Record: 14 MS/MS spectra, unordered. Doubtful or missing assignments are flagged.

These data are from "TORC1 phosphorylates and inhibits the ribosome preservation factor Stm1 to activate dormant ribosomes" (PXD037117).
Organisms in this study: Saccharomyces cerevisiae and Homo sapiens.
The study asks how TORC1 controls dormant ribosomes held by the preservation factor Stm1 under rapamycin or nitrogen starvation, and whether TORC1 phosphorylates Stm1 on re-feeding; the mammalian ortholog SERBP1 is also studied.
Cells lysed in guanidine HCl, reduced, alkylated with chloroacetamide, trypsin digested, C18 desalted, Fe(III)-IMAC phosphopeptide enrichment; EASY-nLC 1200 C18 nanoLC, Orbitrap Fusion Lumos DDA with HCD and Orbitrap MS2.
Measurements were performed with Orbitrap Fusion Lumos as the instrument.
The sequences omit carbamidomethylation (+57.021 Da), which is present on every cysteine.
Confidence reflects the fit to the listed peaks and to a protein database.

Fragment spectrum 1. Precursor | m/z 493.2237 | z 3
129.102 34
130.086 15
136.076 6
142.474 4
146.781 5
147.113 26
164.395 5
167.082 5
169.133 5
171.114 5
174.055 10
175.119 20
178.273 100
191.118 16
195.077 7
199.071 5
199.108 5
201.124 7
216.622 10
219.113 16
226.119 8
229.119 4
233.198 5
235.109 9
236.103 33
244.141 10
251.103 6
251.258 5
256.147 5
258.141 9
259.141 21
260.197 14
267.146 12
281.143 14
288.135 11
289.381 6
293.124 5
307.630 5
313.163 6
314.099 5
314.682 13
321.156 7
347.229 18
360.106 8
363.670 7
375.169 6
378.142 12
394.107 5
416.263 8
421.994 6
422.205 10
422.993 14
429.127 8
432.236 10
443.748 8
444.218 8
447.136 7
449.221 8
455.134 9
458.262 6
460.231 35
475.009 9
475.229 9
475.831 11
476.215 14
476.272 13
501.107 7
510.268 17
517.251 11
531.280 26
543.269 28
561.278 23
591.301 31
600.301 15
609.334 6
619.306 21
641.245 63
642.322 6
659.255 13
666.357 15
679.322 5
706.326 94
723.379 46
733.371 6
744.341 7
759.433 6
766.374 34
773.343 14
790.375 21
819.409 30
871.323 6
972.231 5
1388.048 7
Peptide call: SRS(ph)FTLDDESLK
Estimated probability: 0.90
Other candidates: S(ph)RSFTLDDESLK 0.10
The doubt is over which residue is modified.
Fragment assignments for the leading candidate:
706.326  y6
641.245  b5-H2O
460.231  b4-H3PO4
129.102  y1-H2O
591.301  y5
819.409  y7
147.113  y1
561.278  b5-H3PO4
347.229  y3
130.086  y1-NH3
281.143  b5-H3PO4(2+)
260.197  y2
659.255  b5
476.272  y4
244.141  b2
360.106  internal DDE
447.136  internal DDES
458.262  y4-H2O
313.163  b3-H3PO4

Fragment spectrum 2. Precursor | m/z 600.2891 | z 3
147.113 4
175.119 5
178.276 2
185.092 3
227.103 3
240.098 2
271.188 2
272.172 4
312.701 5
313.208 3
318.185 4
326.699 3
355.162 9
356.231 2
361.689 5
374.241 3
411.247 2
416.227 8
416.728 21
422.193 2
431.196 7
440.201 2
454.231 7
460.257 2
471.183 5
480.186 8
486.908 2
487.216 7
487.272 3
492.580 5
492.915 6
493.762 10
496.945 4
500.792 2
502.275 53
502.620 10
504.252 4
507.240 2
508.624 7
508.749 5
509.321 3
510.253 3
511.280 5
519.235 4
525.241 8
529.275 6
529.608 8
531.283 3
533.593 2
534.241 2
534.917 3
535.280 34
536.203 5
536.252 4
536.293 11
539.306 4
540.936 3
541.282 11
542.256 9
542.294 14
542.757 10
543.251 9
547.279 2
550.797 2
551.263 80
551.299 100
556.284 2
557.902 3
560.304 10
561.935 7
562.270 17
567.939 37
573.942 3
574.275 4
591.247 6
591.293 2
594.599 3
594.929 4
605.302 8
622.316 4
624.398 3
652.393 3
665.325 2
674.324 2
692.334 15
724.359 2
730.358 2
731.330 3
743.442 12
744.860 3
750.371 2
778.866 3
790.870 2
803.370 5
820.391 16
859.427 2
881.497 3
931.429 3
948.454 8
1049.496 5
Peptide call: no peptide assigned

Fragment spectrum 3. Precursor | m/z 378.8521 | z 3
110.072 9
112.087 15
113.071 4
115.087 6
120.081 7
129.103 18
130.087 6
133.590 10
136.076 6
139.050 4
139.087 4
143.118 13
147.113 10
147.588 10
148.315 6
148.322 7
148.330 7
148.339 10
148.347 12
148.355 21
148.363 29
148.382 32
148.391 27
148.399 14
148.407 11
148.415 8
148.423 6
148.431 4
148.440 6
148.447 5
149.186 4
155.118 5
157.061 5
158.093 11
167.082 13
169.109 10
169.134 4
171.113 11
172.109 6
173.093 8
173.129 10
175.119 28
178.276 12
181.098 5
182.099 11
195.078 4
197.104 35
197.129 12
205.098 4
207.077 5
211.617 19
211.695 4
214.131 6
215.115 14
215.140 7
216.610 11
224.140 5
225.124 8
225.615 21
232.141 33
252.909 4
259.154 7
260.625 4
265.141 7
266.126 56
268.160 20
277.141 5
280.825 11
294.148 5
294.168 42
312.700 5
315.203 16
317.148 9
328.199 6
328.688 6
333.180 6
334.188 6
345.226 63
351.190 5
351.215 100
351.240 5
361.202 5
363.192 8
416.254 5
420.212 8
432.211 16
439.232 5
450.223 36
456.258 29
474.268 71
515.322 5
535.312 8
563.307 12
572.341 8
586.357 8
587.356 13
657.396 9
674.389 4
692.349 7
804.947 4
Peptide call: RHS(ph)SLELGR
Estimated probability: 0.90
Other candidates: RHSS(ph)LELGR 0.10
The doubt is over which residue is modified.
Fragment assignments for the leading candidate:
474.268  y4
345.226  y3
294.168  b2
450.223  b4-H3PO4
232.141  y2
456.258  y4-H2O
175.119  y1
225.615  b4-H3PO4(2+)
112.087  R-NH3 immonium
215.115  y2-NH3
587.356  y5
563.307  b5-H3PO4
158.093  y1-NH3
182.099  b3-H3PO4(2+)
147.588  b2(2+)
110.072  H immonium
363.192  b3-H3PO4
692.349  b6-H3PO4
328.199  y3-NH3
328.688  y6-H2O(2+)
214.131  y2-H2O
277.141  b2-NH3
674.389  y6

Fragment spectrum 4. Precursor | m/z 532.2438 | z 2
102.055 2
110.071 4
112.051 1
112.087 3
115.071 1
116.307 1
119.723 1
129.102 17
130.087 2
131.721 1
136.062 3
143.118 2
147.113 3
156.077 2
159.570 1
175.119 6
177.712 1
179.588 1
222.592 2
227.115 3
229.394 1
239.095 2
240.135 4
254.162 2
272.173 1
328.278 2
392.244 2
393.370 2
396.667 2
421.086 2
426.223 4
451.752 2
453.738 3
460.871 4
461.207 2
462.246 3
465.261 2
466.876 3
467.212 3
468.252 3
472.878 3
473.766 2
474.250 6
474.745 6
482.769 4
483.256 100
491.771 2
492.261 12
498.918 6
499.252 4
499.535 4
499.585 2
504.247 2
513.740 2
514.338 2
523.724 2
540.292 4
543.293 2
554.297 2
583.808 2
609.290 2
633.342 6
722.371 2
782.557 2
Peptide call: SRLNS(ph)HGGR
Estimated probability: 0.98
Fragment assignments:
483.256  precursor-H3PO4(2+)
175.119  y1
110.071  H immonium
540.292  b5-H3PO4
426.223  y4
112.087  R-NH3 immonium
227.115  b2-NH3
609.290  y6-H3PO4
722.371  y7-H3PO4
523.724  precursor-NH3(2+)

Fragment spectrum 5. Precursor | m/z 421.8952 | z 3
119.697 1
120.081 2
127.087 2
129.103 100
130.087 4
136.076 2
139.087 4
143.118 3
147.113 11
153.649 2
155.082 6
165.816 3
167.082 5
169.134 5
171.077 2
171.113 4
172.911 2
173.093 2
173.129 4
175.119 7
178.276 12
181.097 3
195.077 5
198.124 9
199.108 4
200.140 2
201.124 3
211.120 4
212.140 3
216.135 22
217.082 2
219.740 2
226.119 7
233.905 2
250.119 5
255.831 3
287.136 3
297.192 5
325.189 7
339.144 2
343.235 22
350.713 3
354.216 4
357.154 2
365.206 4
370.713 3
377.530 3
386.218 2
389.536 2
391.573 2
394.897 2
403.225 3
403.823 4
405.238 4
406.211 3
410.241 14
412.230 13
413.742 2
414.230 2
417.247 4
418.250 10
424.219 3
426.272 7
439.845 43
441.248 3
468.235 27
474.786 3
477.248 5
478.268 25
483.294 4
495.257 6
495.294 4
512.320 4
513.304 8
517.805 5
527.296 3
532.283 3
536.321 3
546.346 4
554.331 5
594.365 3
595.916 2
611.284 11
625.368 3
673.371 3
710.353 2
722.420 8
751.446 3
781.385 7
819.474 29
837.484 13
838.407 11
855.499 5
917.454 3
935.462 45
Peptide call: ISKPGAVS(ph)TPVK
Estimated probability: 0.55
Other candidates: ISKPGAVST(ph)PVK 0.40
The doubt is over which residue is modified.
Fragment assignments for the leading candidate:
129.103  y1-H2O
935.462  y9
468.235  y9(2+)
343.235  y3
837.484  y9-H3PO4
838.407  y8
147.113  y1
611.284  y5
513.304  y5-H3PO4
722.420  b8-H3PO4
325.189  internal PGAV
226.119  internal PGA
426.272  b4
781.385  y7
554.331  b6
173.129  a2
483.294  b5
130.087  y1-NH3
354.216  internal KPGA
917.454  y9-H2O
536.321  b6-H2O
201.124  b2
532.283  y10(2+)
710.353  y6

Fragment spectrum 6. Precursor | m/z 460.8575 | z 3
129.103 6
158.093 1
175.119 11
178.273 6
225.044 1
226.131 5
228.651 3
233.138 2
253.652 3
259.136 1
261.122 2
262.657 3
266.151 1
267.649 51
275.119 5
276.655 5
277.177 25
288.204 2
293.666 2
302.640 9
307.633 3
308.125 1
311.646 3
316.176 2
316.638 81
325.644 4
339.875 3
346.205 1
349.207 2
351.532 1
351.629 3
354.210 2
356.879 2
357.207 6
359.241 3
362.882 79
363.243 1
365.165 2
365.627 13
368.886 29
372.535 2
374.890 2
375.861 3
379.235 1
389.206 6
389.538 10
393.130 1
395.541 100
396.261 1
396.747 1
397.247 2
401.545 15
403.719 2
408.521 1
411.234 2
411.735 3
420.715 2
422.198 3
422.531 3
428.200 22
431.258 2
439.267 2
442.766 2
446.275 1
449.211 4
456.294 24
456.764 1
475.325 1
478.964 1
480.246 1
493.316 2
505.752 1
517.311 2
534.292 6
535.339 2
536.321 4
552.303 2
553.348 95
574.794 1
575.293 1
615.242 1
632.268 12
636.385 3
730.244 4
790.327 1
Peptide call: S(ph)RS(ph)RT(ph)PPAIR
Estimated probability: 0.99
Fragment assignments:
553.348  y5
277.177  y5(2+)
456.294  y4
428.200  precursor-H3PO4(3+)
365.627  b5-H3PO4(2+)
175.119  y1
275.119  b4-H3PO4(2+)
226.131  b2-H3PO4
730.244  b5-H3PO4
536.321  y5-NH3
359.241  y3
228.651  y4(2+)
636.385  y6-H3PO4
288.204  y2
439.267  y4-NH3
158.093  y1-NH3
396.747  y7-H3PO4(2+)
266.151  internal PPA
379.235  internal PPAI
393.130  b3-H3PO4
480.246  y8-H3PO4(2+)

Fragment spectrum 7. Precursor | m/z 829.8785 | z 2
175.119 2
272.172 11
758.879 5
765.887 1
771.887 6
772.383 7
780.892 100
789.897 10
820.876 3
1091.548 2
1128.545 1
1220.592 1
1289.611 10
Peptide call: unknown

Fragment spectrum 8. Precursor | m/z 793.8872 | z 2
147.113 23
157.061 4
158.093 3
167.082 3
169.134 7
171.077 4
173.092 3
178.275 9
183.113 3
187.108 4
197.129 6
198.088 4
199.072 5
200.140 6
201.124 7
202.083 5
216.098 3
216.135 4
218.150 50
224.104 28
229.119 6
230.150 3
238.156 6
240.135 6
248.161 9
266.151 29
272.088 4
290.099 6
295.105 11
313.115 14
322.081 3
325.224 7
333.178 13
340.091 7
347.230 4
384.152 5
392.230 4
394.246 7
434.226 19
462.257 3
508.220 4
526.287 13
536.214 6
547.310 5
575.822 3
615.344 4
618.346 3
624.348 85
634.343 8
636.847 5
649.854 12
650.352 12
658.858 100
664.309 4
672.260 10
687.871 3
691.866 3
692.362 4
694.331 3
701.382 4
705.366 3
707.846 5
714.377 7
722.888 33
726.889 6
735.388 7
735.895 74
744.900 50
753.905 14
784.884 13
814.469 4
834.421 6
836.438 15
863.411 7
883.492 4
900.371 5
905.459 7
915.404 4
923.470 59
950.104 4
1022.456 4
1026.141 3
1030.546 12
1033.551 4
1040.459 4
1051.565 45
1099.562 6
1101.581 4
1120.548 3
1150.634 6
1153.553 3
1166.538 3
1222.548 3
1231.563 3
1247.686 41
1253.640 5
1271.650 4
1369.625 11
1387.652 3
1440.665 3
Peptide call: ATS(ph)PVKSTTSITDAK
Estimated probability: 0.99
Fragment assignments:
658.858  y13-H3PO4(2+)
624.348  y12(2+)
923.470  y9
218.150  y2
744.900  precursor-H3PO4(2+)
1051.565  y10
1247.686  y12
147.113  y1
434.226  y4
836.438  y8
526.287  y10(2+)
784.884  precursor-H2O(2+)
333.178  y3
1369.625  b13
634.343  y6
905.459  y9-H2O
735.388  y7
169.134  internal PV-CO
201.124  y2-NH3
340.091  b3
325.224  internal PVK
1150.634  y11
200.140  y2-H2O
536.214  b5
197.129  internal PV
707.846  y13(2+)
547.310  y5
508.220  a5
1022.456  b10-H2O
1271.650  b13-H3PO4
615.344  y12-H2O(2+)
1033.551  y10-H2O
1040.459  b10
216.135  internal KS
664.309  b6
1153.553  b11
575.822  y11(2+)
322.081  b3-H2O
1440.665  b14
173.092  b2

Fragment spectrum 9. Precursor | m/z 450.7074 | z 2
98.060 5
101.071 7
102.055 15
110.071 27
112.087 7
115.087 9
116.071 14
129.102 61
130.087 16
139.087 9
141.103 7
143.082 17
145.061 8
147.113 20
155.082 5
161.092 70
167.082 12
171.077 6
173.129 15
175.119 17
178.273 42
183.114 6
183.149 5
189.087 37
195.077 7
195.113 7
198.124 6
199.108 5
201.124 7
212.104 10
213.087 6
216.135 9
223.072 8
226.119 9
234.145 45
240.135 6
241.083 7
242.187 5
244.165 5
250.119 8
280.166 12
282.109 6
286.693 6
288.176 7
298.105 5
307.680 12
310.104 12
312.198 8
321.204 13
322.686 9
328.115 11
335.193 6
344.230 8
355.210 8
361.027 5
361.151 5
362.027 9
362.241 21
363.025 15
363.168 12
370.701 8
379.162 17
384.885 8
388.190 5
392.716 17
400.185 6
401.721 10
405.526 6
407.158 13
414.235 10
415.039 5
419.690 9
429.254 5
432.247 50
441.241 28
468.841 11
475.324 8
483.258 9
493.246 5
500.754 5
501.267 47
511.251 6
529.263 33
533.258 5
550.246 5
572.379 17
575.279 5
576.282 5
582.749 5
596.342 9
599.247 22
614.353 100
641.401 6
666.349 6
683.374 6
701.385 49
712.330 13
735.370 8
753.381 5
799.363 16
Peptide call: TSLS(ph)PTSK
Estimated probability: 0.99
Fragment assignments:
614.353  y6-H3PO4
161.092  a2
129.102  y1-H2O
432.247  y4
701.385  y7-H3PO4
501.267  y5-H3PO4
234.145  y2
189.087  b2
599.247  y5
147.113  y1
799.363  y7
130.087  y1-NH3
712.330  y6
307.680  y6-H3PO4(2+)
401.721  precursor-H3PO4(2+)
414.235  y4-H2O
216.135  y2-H2O
335.193  y3
171.077  b2-H2O
400.185  y7(2+)

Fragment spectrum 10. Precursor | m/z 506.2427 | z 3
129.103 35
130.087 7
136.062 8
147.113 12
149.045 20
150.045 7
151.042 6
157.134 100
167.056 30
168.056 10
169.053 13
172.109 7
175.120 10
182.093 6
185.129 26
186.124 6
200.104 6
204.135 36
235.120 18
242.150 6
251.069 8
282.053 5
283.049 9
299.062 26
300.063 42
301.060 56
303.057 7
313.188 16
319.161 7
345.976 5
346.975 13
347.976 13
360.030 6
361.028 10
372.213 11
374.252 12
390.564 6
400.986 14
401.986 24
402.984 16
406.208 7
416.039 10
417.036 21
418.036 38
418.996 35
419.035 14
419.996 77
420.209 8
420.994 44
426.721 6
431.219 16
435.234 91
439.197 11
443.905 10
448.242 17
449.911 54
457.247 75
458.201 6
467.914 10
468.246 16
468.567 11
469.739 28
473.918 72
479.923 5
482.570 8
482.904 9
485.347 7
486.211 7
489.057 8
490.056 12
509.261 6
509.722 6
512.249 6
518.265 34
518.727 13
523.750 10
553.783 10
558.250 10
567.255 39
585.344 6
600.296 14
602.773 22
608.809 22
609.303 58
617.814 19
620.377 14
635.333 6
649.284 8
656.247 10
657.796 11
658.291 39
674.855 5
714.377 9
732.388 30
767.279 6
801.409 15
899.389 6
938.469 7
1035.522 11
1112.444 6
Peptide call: ALQAPHS(ph)PSKTDGK
Estimated probability: 0.98
Fragment assignments:
157.134  a2
658.291  y12-NH3(2+)
567.255  y10(2+)
204.135  y2
129.103  y1-H2O
518.265  y10-H3PO4(2+)
732.388  y7
469.739  y9-H3PO4(2+)
185.129  b2
602.773  y11(2+)
617.814  y12-H3PO4(2+)
313.188  b3
801.409  y8-H3PO4
518.727  y9(2+)
147.113  y1
657.796  y12-H2O(2+)
1035.522  y10-H3PO4
553.783  y11-H3PO4(2+)
558.250  y10-H2O(2+)
714.377  y7-H2O
482.904  y13(3+)+i
482.570  y13(3+)
420.209  y4
130.087  y1-NH3
938.469  y9-H3PO4
319.161  y3
899.389  y8
509.722  y9-H2O(2+)
186.124  y2-H2O
635.333  y6

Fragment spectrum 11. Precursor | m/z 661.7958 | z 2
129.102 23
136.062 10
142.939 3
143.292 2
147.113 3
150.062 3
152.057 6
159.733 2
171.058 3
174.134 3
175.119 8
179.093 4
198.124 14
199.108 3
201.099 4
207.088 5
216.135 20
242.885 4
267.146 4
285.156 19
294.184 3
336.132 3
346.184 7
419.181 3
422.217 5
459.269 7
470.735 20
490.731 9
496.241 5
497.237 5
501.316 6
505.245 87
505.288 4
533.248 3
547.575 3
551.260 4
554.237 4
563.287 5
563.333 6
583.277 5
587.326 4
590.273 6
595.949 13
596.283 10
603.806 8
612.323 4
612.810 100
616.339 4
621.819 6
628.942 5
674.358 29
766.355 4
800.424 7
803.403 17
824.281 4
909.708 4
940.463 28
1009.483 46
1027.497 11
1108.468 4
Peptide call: SKS(ph)HESQLGNR
Estimated probability: 0.95
Other candidates: S(ph)KSHESQLGNR 0.05
The doubt is over which residue is modified.
Fragment assignments for the leading candidate:
612.810  precursor-H3PO4(2+)
505.245  y9-H3PO4(2+)
1009.483  y9-H3PO4
674.358  y6
940.463  y8
470.735  y8(2+)
216.135  b2
285.156  b3-H3PO4
803.403  y7
198.124  b2-H2O
175.119  y1
459.269  y4
346.184  y3
422.217  b4-H3PO4
554.237  y9(2+)
551.260  b5-H3PO4
766.355  b7-H3PO4
587.326  y5
199.108  b2-NH3

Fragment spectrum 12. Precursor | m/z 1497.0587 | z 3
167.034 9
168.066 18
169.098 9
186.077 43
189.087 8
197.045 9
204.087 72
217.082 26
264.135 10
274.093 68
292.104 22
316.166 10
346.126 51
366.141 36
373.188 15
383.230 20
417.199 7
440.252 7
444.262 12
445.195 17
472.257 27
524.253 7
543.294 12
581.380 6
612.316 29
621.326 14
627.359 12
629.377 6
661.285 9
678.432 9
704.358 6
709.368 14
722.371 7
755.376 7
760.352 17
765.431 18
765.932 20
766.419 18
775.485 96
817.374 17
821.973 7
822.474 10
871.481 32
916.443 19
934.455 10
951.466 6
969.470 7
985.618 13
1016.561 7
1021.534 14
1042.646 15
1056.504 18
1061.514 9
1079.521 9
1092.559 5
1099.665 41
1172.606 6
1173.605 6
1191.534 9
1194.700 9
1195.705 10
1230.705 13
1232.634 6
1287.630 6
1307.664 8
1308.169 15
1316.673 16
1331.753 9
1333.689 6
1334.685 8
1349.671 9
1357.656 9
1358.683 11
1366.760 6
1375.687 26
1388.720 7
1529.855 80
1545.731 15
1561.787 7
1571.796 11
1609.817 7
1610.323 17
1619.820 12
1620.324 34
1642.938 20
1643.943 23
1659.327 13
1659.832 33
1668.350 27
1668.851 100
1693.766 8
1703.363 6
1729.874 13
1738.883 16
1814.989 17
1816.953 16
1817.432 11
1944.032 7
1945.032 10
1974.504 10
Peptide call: SEEVPAFGVAS(ph)PPPLTDTPDTTANAEGDLPTTMGGPLPPHLALK
Estimated probability: 0.95
Other candidates: SEEVPAFGVASPPPLTDT(ph)PDTTANAEGDLPTTMGGPLPPHLALK 0.05
The doubt is over which residue is modified.
Fragment assignments for the leading candidate:
1668.851  y33(2+)+i
775.485  y7
1529.855  y15
346.126  b3
1099.665  y11
1620.324  y32(2+)+i
472.257  internal PAFGV
1668.350  y33(2+)
217.082  b2
1643.943  y16+i
765.932  y15(2+)+i
1642.938  y16
916.443  b9
765.431  y15(2+)
1056.504  b11-H3PO4
817.374  b8
760.352  b7
1814.989  y18
445.195  b4
1308.169  y26(2+)+i
1042.646  y10
373.188  internal PAFG
621.326  internal PPPLTD
1230.705  y12
985.618  y9
543.294  internal PAFGVA
1619.820  y32(2+)
316.166  internal PAF
1945.032  y19+i
822.474  y16(2+)+i
1331.753  y13
678.432  y6
1349.671  y27-NH3(2+)
1307.664  y26(2+)
189.087  a2
821.973  y16(2+)
969.470  b10-H2O
1561.787  b16-H3PO4
417.199  a4
1944.032  y19
581.380  y5
629.377  internal PPHLAL

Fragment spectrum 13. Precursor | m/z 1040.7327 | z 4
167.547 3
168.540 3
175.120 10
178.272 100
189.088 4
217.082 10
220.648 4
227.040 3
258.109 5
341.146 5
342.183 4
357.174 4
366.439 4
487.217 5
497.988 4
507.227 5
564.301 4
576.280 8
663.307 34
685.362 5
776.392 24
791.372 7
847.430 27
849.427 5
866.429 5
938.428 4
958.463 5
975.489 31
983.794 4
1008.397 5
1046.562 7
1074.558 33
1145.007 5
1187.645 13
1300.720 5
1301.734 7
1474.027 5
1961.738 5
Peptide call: no confident match

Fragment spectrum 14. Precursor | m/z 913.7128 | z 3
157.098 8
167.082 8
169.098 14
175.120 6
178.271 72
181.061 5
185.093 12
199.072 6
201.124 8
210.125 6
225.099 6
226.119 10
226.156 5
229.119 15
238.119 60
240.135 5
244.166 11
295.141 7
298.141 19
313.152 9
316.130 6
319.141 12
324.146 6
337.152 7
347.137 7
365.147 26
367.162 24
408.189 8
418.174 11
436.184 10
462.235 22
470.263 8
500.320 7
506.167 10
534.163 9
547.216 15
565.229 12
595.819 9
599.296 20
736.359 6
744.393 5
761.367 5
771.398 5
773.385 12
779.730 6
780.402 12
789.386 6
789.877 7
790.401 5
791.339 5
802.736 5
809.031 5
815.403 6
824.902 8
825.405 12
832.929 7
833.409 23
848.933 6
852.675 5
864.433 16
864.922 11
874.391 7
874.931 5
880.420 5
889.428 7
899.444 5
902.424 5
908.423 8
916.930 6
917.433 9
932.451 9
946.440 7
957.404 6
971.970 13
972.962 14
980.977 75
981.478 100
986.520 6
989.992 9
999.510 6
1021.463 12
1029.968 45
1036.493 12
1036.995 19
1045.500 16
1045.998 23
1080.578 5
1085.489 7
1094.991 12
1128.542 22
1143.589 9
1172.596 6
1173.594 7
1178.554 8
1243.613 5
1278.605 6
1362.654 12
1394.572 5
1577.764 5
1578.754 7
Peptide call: ESS(ph)PAEPSQAGAYDRLS(ph)PHHWEK
Estimated probability: 0.70
Other candidates: ES(ph)SPAEPSQAGAYDRLS(ph)PHHWEK 0.25
The doubt is over which residue is modified.
Fragment assignments for the leading candidate:
981.478  y17-H3PO4(2+)+i
980.977  y17-H3PO4(2+)
1029.968  y17(2+)
1045.998  y18-H3PO4(2+)+i
833.409  y6
462.235  y3
599.296  y4
298.141  internal PAE
1045.500  y18-H3PO4(2+)
1021.463  y17-NH3(2+)
825.405  y14-H3PO4(2+)+i
534.163  b5-H2O
932.451  y16-H3PO4(2+)
313.152  internal PSQ
824.902  y14-H3PO4(2+)
1085.489  y18-H2O(2+)
295.141  internal PSQ-H2O
1578.754  y13-H3PO4+i
789.877  y13-H3PO4(2+)+i
815.403  y6-H2O
199.072  b2-H2O
789.386  y13-H3PO4(2+)
736.359  y5
902.424  y7-H3PO4
1577.764  y13-H3PO4